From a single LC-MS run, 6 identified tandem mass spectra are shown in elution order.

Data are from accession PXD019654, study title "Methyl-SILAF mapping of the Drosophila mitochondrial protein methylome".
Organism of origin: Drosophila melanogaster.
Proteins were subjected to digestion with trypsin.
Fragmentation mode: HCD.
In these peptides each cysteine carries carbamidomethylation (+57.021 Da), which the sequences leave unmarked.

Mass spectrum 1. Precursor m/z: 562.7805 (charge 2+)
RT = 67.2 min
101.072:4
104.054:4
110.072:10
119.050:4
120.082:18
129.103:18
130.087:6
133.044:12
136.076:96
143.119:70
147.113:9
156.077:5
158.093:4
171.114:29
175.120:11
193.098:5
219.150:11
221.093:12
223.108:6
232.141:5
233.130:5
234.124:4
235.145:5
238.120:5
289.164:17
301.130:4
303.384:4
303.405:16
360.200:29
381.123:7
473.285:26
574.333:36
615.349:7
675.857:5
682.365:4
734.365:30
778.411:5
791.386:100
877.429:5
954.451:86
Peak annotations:
y1 +R	175.120
y2 +G	232.141
y3 +G	289.164
y4 +A	360.200
y5 +L	473.285
y6 +T	574.333
y7 +C	734.365
y8 +G	791.386
y9 +Y	954.451
b2 +AV	171.114
y1-NH3	158.093
a2	143.119
int. YG-CO	193.098
int. YG	221.093
int. YGC	381.123
C(cam) immonium	133.044
Y immonium	136.076
Proposed peptides:
1. AVYGCTLAGGR: 0.99
Modified residues: only the fixed ones
Source protein: LD27406p (Dmel\CG8531, Q7K0W1)
Residues: 457-467
Organism: Drosophila melanogaster

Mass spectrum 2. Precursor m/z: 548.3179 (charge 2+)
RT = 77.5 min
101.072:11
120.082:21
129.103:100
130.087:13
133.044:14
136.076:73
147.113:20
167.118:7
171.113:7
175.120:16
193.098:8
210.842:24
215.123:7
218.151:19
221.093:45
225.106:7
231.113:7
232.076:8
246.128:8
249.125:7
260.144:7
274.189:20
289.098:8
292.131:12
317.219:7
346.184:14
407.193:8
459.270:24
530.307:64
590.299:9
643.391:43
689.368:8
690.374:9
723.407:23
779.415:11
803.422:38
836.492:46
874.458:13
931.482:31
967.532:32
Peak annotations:
y1 +K	147.113
y2 +A	218.151
y3 +V	317.219
y7	723.407
y8 +L	836.492
y9 +M	967.532
b2 +KM	260.144
b7	779.415
y1-H2O	129.103
y1-NH3	130.087
b6-H2O	690.374
int. STFA	407.193
F immonium	120.082
Proposed peptides:
1. KMLSTFAVAK: 0.99
Modified residues: none
Looks chimeric with: YGACLALNGR (2+, m/z 547.78): y1 175.120, b2 221.093, b3 292.131, y3 346.184, y4 459.270, y5 530.307, y6 643.391, y7 803.422, y8 874.458, y9 931.482

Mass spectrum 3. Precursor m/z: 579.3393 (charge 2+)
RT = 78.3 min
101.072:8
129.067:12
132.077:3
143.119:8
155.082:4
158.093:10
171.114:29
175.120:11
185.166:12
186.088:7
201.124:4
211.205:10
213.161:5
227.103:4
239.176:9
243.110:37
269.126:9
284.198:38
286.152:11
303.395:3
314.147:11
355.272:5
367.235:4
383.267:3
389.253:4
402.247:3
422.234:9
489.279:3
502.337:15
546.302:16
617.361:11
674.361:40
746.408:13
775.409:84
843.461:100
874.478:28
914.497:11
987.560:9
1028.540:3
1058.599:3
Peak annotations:
y1 +R	175.120
y4 +GIG	402.247
y5 +S	489.279
y6 +G	546.302
y8 +GA	674.361
y9 +T	775.409
y10 +V	874.478
y11 +L	987.560
y12 +A	1058.599
b2 +VA	171.114
b3 +L	284.198
b4 +V	383.267
y1-NH3	158.093
a2	143.119
a4	355.272
int. LV-CO	185.166
int. GAG	186.088
int. VT	201.124
int. LV	213.161
Proposed peptides:
1. VALVTGAGSGIGR: 0.99
Modified residues: none
Looks chimeric with: GANAPEDLTLR (2+, m/z 578.81): b2 129.067, b3 243.110, b4 314.147, y3 389.253, y4 502.337, y5 617.361, y6 746.408, y7 843.461, y8 914.497, y9 1028.540

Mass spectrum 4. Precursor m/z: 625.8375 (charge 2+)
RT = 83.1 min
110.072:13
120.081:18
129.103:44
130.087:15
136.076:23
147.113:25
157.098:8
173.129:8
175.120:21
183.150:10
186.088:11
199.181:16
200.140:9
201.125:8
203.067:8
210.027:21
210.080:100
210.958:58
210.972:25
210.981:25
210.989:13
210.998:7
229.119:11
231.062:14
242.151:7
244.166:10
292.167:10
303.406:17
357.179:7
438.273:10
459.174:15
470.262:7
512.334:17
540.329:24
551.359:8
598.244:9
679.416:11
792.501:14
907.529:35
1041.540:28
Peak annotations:
y1 +K	147.113
y3 +YK	438.273
y4 +I	551.359
y5 +Q	679.416
y6 +I	792.501
y7 +D	907.529
b2 +DD	231.062
b4 +ID	459.174
y1-H2O	129.103
y1-NH3	130.087
a2	203.067
int. DIQ	357.179
int. IDIQ	470.262
Y immonium	136.076
Proposed peptides:
1. DDIDIQIYKK: 0.99
Modified residues: none
Source protein: LD24471p (LD24471, O77477)
Residues: 366-375
Organism: Drosophila melanogaster

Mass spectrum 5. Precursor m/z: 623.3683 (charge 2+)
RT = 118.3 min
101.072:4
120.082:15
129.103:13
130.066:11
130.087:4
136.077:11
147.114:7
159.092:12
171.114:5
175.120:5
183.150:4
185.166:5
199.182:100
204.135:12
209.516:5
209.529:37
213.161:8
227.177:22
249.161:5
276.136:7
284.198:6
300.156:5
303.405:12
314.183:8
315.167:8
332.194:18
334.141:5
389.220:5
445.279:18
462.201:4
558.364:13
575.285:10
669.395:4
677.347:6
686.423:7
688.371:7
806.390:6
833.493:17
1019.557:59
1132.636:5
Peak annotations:
y1 +K	147.114
y2 +G	204.135
y3 +Q	332.194
y4 +L	445.279
y5 +L	558.364
y6 +Q	686.423
y7 +F	833.493
y9 +GE	1019.557
y10 +I	1132.636
b2 +LI	227.177
b3 +G	284.198
b6 +EFQ	688.371
y1-H2O	129.103
y1-NH3	130.087
y3-H2O	314.183
y3-NH3	315.167
y6-NH3	669.395
a2	199.182
int. IG	171.114
int. FQ	276.136
int. IGE	300.156
int. GEF	334.141
int. FQL	389.220
int. GEFQ	462.201
Q immonium	101.072
F immonium	120.082
Proposed peptides:
1. LIGEFQLLQGK: 0.99
Modified residues: none
Source protein: Isovaleryl-CoA dehydrogenase, mitochondrial (Ivd, Q9VSL9)
Residues: 312-322
Organism: Drosophila melanogaster

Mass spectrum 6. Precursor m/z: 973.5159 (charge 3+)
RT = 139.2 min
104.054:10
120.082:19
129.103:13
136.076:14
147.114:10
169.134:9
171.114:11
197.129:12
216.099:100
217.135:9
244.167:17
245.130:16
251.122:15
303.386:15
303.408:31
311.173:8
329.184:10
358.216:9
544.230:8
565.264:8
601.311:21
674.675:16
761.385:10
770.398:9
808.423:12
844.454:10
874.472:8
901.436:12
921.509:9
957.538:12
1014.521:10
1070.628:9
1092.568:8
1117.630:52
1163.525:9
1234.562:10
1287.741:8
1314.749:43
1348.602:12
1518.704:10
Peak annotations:
y1 +K	147.114
y2 +P	244.167
y7	808.423
y8 +L	921.509
y10 +PV	1117.630
y12 +GI	1287.741
b2 +VA	171.114
b10	1163.525
b11 +A	1234.562
b12 +N	1348.602
b14 +LG	1518.704
y1-H2O	129.103
M immonium	104.054
F immonium	120.082
Y immonium	136.076
Proposed peptides:
1. VALEFHDGMYANLGIGIPVLSSNYIPK: 0.90
Modified residues: none